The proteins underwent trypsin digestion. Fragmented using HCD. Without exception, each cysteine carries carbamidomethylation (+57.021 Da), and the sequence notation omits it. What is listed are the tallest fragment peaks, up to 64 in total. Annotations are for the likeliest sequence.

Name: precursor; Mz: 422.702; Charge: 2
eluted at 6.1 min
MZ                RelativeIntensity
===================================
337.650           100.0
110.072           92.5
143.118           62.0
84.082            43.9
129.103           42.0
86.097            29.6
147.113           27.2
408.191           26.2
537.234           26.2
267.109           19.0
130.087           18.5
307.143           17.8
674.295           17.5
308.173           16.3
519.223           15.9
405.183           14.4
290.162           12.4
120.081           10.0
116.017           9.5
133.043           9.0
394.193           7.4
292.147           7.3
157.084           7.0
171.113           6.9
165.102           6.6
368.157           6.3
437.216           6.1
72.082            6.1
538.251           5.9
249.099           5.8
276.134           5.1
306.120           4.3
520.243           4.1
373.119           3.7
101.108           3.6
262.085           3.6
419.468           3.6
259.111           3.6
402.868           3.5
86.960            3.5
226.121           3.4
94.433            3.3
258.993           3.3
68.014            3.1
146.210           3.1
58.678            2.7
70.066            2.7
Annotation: 147.113 -> y_1+, 307.143 -> y_2+, 408.191 -> y_3+, 537.234 -> y_4+, 674.295 -> y_5+, 337.650 -> y_5++, 394.193 -> y_6++, 171.113 -> b_2+, 308.173 -> b_3+, 437.216 -> b_4+, 129.103 -> y_1-H2O+, 130.087 -> y_1-NH3+, 519.223 -> y_4-H2O+, 290.162 -> b_3-H2O+, 143.118 -> a_2+, 249.099 -> int. HE-H2O, 262.085 -> int. TC, 267.109 -> int. HE, 368.157 -> int. HET, 84.082 -> immonium K-NH3, 86.097 -> immonium L/I, 101.108 -> immonium K, 110.072 -> immonium H, 133.043 -> immonium C(cam)
What it could be: {"GLHETCK": "confident"}
PTMs: only the fixed ones
Elemental formula: C34H57N11O12S
Matched intensity: 84%
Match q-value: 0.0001
Neutral mass: 843.389 Da
Residues whose order the peaks leave open: none